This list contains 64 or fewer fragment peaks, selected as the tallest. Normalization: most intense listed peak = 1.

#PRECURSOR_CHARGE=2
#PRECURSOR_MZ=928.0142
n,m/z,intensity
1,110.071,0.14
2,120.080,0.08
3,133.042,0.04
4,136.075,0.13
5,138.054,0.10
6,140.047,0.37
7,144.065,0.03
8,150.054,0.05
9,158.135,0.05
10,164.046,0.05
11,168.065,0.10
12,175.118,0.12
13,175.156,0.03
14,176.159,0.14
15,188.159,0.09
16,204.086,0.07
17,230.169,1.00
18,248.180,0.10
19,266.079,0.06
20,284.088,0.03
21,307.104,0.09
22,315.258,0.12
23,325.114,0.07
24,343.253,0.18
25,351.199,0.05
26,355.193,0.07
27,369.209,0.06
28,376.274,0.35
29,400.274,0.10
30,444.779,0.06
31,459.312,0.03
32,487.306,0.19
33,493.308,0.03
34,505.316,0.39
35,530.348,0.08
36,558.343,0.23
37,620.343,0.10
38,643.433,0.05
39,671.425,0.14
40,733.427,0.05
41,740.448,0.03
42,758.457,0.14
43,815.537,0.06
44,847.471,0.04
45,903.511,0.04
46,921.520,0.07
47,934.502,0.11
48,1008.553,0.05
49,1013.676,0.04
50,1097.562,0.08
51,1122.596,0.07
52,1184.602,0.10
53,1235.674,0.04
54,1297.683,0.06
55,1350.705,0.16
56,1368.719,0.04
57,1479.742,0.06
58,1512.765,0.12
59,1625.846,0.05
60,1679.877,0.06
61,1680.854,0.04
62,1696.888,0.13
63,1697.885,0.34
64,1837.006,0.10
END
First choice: [+229.1629]-LGSALSYSNLDEK[+229.1629], confident
Modifications: a TMT 6/10/11-plex tag on the N-terminus and a TMT 6/10/11-plex tag on K13; Chemical formula: C76[13C]8H137N17[15N]2O27; Precursor mass error: -0.1 ppm; Explained intensity: 60%; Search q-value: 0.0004; Organism: Nematostella vectensis; Residues the ladder does not order: none
Explained peaks: 136.075 is imm(Y), 230.169 is intact tag, 315.258 is a1, 343.253 is b1, 376.274 is y1, 400.274 is b2, 459.312 is a3, 487.306 is b3, 505.316 is y2, 530.348 is a4, 558.343 is b4, 620.343 is y3, 643.433 is a5, 671.425 is b5, 733.427 is y4, 740.448 is b6-H2O, 758.457 is b6, 847.471 is y5, 903.511 is b7-H2O, 921.520 is b7, 934.502 is y6, 1008.553 is b8, 1097.562 is y7, 1122.596 is b9, 1184.602 is y8, 1235.674 is b10, 1297.683 is y9, 1350.705 is b11, 1368.719 is y10, 1479.742 is b12, 1512.765 is y12

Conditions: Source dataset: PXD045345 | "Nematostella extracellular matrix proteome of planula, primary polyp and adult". Sample species: Nematostella vectensis. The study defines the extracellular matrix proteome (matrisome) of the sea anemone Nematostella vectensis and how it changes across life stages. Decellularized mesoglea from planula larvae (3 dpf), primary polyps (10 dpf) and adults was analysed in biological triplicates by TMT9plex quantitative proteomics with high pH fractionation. Recorded for this sample: material: decellularized mesoglea (extracellular matrix). The digesting enzyme was trypsin. Instrument: Q Exactive.